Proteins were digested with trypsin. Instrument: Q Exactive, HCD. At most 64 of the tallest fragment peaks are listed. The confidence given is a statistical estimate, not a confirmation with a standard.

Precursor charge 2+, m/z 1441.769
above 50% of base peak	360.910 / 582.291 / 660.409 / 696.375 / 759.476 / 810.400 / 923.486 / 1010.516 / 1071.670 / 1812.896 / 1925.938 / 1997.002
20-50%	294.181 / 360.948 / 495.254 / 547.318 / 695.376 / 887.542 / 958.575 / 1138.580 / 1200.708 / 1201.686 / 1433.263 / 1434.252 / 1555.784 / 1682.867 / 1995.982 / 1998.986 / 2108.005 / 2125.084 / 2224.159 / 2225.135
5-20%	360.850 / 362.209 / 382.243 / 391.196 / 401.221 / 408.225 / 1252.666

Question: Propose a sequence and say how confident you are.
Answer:
#1 KGITFIVQALEENSTLQSIDLSSNFK [secure]

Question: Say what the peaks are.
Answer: 294.181 y2, 408.225 y3, 495.254 y4, 582.291 y5, 695.376 y6, 810.400 y7, 923.486 y8, 1010.516 y9, 1138.580 y10, 1995.982 y18, 547.318 b5, 660.409 b6, 759.476 b7, 887.542 b8, 958.575 b9, 1071.670 b10, 1200.708 b11, 391.196 y3-NH3, 382.243 b4-H2O, 1433.263 p-NH3++, 362.209 int. ITF, 1997.002 y18 M+1

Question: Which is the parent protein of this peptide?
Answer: Leucine-rich repeat-containing protein (DDB_G0293920, Q54B43), residues 492 to 517.

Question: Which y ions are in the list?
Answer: y2, y3, y4, y5, y6, y7, y8, y9, y10 and y18.